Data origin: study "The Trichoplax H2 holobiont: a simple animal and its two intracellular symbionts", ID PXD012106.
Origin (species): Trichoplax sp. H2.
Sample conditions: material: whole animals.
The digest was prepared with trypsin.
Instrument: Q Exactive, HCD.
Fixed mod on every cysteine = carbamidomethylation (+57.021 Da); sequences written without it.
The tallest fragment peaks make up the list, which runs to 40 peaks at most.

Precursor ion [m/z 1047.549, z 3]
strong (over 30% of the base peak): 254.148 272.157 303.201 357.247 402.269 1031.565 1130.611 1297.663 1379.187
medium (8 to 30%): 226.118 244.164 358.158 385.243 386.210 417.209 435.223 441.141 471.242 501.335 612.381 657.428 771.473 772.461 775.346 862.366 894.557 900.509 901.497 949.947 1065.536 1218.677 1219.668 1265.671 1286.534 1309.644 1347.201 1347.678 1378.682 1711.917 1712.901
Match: LSAIYGGTYM(ox)LDKPIEELVMENGVVVGVK
Probability correct: 0.90
Elemental formula: C141H230N32O44S2
Share of listed intensity explained: 61%
Cleavages seen: 11 of 28
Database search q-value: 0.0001
Residues the ladder does not order: L1-A3, Y5-K13, P14-L18, G23-V24, G27-K29
Fragment assignments:
254.148 → b3-H2O
272.157 → b3
1031.565 → y10
357.247 → a4
303.201 → y3
1130.611 → y11
402.269 → y4
900.509 → y9
501.335 → y5
385.243 → b4
435.223 → int(SAIY)
771.473 → y8
1711.917 → y16
1378.682 → y25++
244.164 → a3
657.428 → y7
471.242 → int(EELV)